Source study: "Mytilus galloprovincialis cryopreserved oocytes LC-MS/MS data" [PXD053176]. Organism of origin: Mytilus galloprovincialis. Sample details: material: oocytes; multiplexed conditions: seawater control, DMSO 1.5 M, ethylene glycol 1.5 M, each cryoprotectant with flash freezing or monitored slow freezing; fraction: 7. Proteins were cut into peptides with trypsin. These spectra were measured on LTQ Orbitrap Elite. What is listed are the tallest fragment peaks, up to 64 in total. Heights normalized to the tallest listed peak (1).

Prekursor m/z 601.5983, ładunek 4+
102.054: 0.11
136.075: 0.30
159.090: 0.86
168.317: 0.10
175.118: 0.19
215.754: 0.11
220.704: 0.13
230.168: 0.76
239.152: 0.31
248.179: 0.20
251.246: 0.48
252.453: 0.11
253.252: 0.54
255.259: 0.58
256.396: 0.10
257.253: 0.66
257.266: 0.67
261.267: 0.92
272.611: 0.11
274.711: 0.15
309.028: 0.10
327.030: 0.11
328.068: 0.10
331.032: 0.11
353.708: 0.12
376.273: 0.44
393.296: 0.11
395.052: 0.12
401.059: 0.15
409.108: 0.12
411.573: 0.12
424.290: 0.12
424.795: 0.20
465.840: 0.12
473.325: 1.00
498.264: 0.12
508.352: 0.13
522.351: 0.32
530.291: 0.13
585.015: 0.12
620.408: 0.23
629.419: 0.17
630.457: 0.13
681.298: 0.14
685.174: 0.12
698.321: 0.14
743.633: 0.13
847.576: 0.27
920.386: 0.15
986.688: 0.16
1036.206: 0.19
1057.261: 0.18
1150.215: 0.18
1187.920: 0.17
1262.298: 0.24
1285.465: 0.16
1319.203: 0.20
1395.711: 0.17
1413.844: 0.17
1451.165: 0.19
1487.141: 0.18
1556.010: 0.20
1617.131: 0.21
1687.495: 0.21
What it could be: {"(tmt)-K(tmt)IFPVLTEWENDPK(tmt)": "probable"}
Mods: a TMT 6/10/11-plex tag on the N-terminus, a TMT 6/10/11-plex tag on K1 and a TMT 6/10/11-plex tag on K14
Elemental formula: C105[13C]12H182N21[15N]3O29
Calculated monoisotopic mass: 2402.3818 Da
Error: -7.4 ppm
Intensity explained: 28%
Cleavages seen: 5 of 13
From protein: 3-hydroxyisobutyryl-CoA hydrolase, mitochondrial (MGAL_10B003007, A0A8B6DLS0)
Organism: Mytilus galloprovincialis
Order taken from the database: K1-F3, P4-V5, L6-T7, E8-D12
Peak assignments:
mz,ion
376.273,y1
473.325,y2
847.576,b3
424.290,b3²⁺
522.351,b5²⁺
629.419,b7²⁺
620.408,b7-H2O²⁺
102.054,imm(E)
159.090,imm(W)
230.168,intact tag